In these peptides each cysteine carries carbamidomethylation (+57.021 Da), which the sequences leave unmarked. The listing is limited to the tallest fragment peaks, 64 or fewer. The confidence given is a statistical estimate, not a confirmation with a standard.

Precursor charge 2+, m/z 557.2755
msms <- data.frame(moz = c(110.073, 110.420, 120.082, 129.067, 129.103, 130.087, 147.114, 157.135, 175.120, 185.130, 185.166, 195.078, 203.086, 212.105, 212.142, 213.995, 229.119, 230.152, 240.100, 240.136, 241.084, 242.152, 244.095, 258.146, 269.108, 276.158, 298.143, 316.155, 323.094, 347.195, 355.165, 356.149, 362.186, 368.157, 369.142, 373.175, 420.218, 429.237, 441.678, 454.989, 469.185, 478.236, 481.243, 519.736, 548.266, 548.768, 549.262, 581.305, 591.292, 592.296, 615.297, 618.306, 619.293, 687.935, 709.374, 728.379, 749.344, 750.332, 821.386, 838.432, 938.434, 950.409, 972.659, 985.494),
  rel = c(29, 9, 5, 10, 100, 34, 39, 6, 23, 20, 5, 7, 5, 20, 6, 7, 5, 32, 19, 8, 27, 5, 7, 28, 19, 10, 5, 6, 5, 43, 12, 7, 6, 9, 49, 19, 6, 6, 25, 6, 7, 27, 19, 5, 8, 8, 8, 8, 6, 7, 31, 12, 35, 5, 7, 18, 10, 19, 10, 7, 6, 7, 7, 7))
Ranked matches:
* QEQLHMAEK: 99%
Mods: none
Calculated monoisotopic mass: 1112.5284 Da
Mass error: +7.2 ppm
Share of listed intensity explained: 63%
From protein: Leucine zipper transcription factor-like protein 1 (LZTFL1, Q9NQ48)
Neutral mass: 1112.536 Da
Order taken from the database: Q1-Q3
Ions assigned:
110.073	imm(H)
129.103	y1-H2O+
130.087	y1-NH3+
147.114	y1+
203.086	internal-MA
240.100	b2-H2O+
241.084	b2-NH3+
242.152	internal-QL
258.146	y2-H2O+
269.108	internal-HM
276.158	y2+
347.195	y3+
368.157	b3-H2O+
369.142	b3-NH3+
478.236	y4+
481.243	b4-H2O+
548.266	prec-H2O++
548.768	prec-NH3++
615.297	y5+
618.306	b5-H2O+
619.293	b5-NH3+
728.379	y6+
749.344	b6-H2O+
750.332	b6-NH3+
838.432	y7-H2O+
950.409	b8-NH3+

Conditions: Species of origin: Homo sapiens. Spectra were acquired by HCD fragmentation.